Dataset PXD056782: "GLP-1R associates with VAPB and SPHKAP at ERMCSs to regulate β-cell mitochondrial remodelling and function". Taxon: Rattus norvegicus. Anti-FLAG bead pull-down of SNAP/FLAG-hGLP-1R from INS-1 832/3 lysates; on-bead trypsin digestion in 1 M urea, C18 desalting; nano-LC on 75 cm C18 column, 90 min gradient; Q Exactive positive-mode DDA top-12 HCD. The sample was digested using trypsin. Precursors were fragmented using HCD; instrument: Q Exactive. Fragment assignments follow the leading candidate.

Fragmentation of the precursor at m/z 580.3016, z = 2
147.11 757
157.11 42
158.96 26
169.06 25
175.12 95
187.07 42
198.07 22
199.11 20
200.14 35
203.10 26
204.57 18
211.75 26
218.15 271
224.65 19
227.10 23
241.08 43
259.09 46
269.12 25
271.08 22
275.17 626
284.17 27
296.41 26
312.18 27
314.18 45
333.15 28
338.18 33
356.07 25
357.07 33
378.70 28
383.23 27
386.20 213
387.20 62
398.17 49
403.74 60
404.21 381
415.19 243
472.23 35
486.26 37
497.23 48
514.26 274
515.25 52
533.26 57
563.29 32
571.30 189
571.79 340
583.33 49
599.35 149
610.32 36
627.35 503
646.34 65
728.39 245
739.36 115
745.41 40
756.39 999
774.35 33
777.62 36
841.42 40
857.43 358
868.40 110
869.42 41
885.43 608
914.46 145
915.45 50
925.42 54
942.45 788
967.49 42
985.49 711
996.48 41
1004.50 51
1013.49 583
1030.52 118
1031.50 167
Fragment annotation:
  147.11 y1 +K
  218.15 y2 +A
  275.17 y3 +G
  404.21 y4 +E
  533.26 y5 +E
  646.34 y6 +L
  745.41 y7 +V
  415.19 b3 +REE
  514.26 b4 +V
  627.35 b5 +L
  314.18 b5²⁺
  756.39 b6 +E
  885.43 b7 +E
  942.45 b8 +G
  1013.49 b9 +A
  200.14 y2-H2O
  386.20 y4-H2O
  515.25 y5-H2O
  728.39 y7-NH3
  857.43 y8-NH3
  985.49 y9-H2O
  269.12 b2-NH3
  398.17 b3-NH3
  497.23 b4-NH3
  610.32 b5-NH3
  739.36 b6-NH3
  868.40 b7-NH3
  925.42 b8-NH3
  387.20 a3
  486.26 a4
  599.35 a5
  914.46 a8
  571.30 precursor-H2O²⁺
  571.79 precursor-NH3²⁺
  169.06 int(EG-H2O)
  187.07 int(EG)
  241.08 int(EE-H2O)
  259.09 int(EE)
Likeliest peptide: REEVLEEGAK
P(correct): 0.99
Monoisotopic mass: 1158.5881 Da
Precursor error: +0.5 ppm
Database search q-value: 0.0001
Precursor neutral mass: 1158.589 Da
Order taken from the database: R1-E3